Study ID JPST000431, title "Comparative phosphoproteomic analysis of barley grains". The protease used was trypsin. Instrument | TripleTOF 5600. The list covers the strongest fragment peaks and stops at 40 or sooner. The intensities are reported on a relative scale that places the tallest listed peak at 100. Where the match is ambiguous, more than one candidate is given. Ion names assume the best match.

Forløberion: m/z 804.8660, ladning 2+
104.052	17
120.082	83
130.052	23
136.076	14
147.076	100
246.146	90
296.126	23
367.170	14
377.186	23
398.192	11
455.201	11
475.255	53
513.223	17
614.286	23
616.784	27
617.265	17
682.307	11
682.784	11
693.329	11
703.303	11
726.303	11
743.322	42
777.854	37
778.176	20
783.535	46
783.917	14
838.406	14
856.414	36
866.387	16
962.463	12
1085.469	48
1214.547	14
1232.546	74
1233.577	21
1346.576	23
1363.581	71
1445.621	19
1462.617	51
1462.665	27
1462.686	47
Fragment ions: 147.08 is y1, 246.15 is y2, 377.19 is y3, 513.22 is b5, 614.29 is b6, 743.32 is b7, 856.41 is b8, 1085.47 is b10, 1232.55 is b11, 1363.58 is b12, 1462.67 is b13, 130.05 is y1-17, 296.13 is b3-18, 726.30 is b7-17, 838.41 is b8-18, 1214.55 is b11-18, 1346.58 is b12-17, 1445.62 is b13-17, 104.05 is imm M, 120.08 is imm F
Peptide: DPTAQTELDNFMVQ
How sure: 0.70
Competing matches: DPTAQTEIDNFMVQ [0.30]
Mass alone cannot separate the I and L versions.
Neutral mass: 1607.717 Da